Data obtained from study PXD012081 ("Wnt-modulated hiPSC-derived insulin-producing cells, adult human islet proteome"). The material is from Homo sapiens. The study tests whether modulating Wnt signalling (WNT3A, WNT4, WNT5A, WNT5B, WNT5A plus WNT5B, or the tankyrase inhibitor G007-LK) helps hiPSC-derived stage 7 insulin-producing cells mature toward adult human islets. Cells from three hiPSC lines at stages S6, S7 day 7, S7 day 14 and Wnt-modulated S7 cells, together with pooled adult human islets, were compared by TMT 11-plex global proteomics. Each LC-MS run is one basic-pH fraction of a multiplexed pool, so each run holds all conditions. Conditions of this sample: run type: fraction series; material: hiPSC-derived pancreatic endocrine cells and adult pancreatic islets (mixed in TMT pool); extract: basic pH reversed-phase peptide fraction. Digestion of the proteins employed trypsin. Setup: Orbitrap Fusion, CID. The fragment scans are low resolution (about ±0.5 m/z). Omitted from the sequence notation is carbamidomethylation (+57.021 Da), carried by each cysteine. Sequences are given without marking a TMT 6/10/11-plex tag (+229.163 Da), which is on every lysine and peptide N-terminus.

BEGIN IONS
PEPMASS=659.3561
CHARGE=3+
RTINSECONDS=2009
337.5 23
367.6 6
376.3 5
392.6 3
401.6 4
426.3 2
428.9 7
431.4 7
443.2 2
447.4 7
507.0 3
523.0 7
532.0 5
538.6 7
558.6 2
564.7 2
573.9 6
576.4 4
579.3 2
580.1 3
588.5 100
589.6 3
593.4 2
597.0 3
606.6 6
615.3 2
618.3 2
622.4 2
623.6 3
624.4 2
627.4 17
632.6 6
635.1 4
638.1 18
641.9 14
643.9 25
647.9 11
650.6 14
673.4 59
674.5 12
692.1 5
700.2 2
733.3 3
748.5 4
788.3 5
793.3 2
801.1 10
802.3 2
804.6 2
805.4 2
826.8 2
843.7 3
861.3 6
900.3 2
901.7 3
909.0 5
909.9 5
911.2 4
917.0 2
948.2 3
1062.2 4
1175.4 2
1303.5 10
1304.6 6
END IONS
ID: VM[Oxidation]EQQSNLQPEAK (very high)
Molecular formula: C78[13C]8H144N20[15N]2O28S
Calculated mass: 1975.0450 Da
Backbone bonds with an ion: 7 of 12
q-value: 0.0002
Order not fixed by the main ion series: V1-Q4, S6-L8
Ion assignments:
mz,ion
376.3,y1
447.4,y2
576.4,y3
673.4,y4
337.5,y4++
733.3,b4
861.3,b5
588.5,b8++
1303.5,b9
801.1,b12++
674.5,y4 isotope
1304.6,b9 isotope